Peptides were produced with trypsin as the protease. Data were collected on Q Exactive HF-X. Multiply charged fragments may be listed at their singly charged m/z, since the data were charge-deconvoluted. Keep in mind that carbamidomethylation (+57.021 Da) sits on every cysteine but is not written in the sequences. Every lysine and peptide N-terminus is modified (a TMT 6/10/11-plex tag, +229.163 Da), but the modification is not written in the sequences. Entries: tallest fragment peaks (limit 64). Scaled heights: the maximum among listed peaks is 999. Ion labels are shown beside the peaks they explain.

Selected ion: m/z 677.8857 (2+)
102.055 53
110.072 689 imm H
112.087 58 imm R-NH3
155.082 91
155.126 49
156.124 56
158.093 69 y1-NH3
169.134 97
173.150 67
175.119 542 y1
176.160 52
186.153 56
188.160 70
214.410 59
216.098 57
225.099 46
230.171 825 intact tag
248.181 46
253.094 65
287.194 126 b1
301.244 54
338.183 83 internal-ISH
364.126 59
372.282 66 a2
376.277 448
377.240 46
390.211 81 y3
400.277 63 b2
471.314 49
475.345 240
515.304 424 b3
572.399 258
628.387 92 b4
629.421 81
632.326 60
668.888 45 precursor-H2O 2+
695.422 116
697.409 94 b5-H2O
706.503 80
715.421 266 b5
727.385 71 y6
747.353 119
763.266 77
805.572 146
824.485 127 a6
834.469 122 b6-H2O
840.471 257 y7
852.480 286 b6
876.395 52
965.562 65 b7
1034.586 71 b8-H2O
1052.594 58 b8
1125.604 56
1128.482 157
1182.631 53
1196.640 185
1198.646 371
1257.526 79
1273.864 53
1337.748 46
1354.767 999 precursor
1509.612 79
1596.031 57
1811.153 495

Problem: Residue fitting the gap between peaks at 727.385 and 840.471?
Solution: The two peaks differ by 113.086; this matches leucine or isoleucine (L/I), residue mass 113.084.

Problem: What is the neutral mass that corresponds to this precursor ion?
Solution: 1353.757 Da, from (m/z − 1.00728) × 2.

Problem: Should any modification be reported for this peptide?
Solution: No, none.

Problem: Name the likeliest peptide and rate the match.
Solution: GLDISHISQR
Conf.: 99%

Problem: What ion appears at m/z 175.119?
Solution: m/z 175.119 is labelled y1, which refers to the last residue (R), charge 1+.